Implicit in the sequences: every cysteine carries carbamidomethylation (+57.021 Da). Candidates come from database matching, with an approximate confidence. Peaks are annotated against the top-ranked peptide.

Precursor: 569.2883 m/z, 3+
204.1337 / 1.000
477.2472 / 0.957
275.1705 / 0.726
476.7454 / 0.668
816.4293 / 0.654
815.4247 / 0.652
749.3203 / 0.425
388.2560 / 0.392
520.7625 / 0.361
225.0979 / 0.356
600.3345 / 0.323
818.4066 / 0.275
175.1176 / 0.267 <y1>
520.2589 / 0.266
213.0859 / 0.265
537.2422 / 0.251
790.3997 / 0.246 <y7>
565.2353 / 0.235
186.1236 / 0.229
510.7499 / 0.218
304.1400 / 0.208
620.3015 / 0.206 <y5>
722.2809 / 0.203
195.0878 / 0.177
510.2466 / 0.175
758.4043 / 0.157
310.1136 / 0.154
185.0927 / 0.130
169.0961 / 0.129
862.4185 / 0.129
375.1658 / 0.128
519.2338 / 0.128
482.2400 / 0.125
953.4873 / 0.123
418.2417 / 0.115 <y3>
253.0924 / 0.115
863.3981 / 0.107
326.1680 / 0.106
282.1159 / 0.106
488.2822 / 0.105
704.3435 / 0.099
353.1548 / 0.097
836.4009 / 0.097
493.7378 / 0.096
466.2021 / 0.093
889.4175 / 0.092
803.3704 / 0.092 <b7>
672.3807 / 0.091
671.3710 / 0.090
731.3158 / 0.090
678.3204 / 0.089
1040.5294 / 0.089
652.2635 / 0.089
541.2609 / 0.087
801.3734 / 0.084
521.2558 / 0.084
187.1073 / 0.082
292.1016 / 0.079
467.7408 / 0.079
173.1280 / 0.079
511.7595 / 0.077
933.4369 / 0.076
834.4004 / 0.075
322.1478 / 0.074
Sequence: KNEMSVNIGISDKDR, 0.90
Mods: none
Elemental formula: C69H120N22O26S
Calculated monoisotopic mass: 1704.8465 Da
Explained intensity: 7%
Bond coverage: 5 of 14
Source protein: DNA protection during starvation or oxydative stress transcription regulator protein Metalloregulation DNA-binding stress protein (dpsA, Q1LJ63)
Position in protein: 4-18
Precursor neutral mass: 1704.843 Da
Order taken from the database: K1-N7, G9-I10, S11-D12, K13-D14

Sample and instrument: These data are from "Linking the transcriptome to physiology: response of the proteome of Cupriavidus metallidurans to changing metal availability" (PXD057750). Material from Cupriavidus metallidurans CH34 was analysed. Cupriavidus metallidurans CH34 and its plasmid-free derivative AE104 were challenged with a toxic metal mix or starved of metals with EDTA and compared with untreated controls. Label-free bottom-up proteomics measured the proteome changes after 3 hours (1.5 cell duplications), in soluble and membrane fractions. Recorded for this sample: medium: Tris-buffered mineral salt medium with sodium gluconate. enzyme=trypsin. The fragmentation method was HCD, and the measurements were made on Orbitrap Exploris 480.